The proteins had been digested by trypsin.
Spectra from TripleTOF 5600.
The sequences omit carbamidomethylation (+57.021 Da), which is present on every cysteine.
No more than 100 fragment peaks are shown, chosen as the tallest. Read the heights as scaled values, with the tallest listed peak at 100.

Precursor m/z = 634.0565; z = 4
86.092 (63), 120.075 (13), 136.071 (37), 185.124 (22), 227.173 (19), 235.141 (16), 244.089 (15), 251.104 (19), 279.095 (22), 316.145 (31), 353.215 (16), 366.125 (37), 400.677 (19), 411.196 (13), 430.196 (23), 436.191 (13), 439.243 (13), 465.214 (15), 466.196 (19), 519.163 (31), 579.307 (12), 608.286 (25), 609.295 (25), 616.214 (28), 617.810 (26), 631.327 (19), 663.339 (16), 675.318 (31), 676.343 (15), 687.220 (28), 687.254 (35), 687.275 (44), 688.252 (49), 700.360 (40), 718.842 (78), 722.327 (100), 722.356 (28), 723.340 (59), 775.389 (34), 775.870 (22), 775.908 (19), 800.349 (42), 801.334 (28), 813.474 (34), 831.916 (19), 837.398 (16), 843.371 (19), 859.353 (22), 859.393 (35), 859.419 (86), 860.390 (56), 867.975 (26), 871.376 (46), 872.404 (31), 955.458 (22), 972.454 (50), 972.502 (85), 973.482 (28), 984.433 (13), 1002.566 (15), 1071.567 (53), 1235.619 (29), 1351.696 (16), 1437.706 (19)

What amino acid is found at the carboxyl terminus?
The residue is arginine (R).

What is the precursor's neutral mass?
The calculation (m/z − 1.00728) × 4 returns 2532.197 Da.

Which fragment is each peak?
mz,ion
608.286,y5
722.327,y6 +N
859.393,y7 +H
430.196,y7(2+)
972.454,y8 +L
617.810,y10(2+) +YV
675.318,y11(2+) +D
718.842,y12(2+) +S
775.389,y13(2+) +L
831.916,y14(2+) +L
244.089,b2 +NE
616.214,b5 +CDP
871.376,b8 +ALA
984.433,b9 +L
955.458,y8-NH3
609.295,y10-NH3(2+)
843.371,a8

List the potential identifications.
NECDPALALLSDYVLHNSNTMR
Confidence in the match: 99%

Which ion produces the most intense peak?
The identity of the m/z 722.327 peak is y6: the last 6 residues (NSNTMR), charge 1+.

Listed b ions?
b2, b5, b8 and b9.